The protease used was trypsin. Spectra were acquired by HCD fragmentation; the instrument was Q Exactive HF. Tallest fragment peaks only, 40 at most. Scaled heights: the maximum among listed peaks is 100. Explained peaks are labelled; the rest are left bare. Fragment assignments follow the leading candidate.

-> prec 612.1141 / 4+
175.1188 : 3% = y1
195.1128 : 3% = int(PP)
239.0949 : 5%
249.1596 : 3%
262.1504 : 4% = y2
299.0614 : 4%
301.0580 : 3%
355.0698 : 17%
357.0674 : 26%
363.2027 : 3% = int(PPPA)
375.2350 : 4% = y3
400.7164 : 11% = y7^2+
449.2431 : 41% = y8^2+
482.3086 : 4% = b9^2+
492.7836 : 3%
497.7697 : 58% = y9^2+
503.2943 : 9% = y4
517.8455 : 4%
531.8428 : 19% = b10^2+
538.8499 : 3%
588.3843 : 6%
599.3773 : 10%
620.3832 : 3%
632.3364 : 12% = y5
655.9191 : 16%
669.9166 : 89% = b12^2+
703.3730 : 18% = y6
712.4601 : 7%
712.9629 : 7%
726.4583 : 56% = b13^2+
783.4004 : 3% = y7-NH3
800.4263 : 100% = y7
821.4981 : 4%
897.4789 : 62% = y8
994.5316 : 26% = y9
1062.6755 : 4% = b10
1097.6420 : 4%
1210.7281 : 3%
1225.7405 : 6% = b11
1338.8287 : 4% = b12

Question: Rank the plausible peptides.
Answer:
1) IKGLVRAPQVYILPPPAEQLSR, confident, 99%